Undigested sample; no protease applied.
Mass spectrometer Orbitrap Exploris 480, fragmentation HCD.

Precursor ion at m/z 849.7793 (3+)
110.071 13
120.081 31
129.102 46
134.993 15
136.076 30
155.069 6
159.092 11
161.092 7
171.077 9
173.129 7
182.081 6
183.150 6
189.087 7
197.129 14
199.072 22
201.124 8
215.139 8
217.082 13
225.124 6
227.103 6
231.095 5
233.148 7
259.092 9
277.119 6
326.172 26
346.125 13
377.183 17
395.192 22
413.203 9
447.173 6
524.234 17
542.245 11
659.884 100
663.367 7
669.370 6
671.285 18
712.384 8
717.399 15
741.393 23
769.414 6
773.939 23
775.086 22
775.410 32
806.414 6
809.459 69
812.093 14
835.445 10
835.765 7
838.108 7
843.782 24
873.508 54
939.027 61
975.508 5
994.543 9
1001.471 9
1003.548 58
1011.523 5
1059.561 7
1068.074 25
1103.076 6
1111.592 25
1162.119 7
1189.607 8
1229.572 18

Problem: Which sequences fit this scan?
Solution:
1. (-17.03)-QLTSEEMKAIDGLNRNVRYLTL 99%

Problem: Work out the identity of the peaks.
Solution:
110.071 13 ?
120.081 31 ?
129.102 46 ?
134.993 15 ?
136.076 30 imm(Y)
155.069 6 ?
159.092 11 ?
161.092 7 int TS-CO
171.077 9 int TS-H2O
173.129 7 ?
182.081 6 ?
183.150 6 ?
189.087 7 int TS
197.129 14 a2
199.072 22 int SE-H2O
201.124 8 ?
215.139 8 y2-H2O
217.082 13 int SE
225.124 6 b2
227.103 6 ?
231.095 5 ?
233.148 7 y2
259.092 9 int EE
277.119 6 ?
326.172 26 b3
346.125 13 int SEE
377.183 17 ?
395.192 22 b4-H2O
413.203 9 b4
447.173 6 int TSEE
524.234 17 b5-H2O
542.245 11 b5
659.884 100 y11^2
663.367 7 ?
669.370 6 ?
671.285 18 b6
712.384 8 ?
717.399 15 y12^2
741.393 23 y19^3
769.414 6 ?
773.939 23 y13^2
775.086 22 ?
775.410 32 ?
806.414 6 ?
809.459 69 y14^2
812.093 14 ?
835.445 10 ?
835.765 7 ?
838.108 7 ?
843.782 24 prec-H2O^3
873.508 54 y15^2
939.027 61 y16^2
975.508 5 ?
994.543 9 y17-H2O^2
1001.471 9 b9
1003.548 58 y17^2
1011.523 5 ?
1059.561 7 y18-NH3^2
1068.074 25 y18^2
1103.076 6 y19-NH3^2
1111.592 25 y19^2
1162.119 7 y20^2
1189.607 8 ?
1229.572 18 b11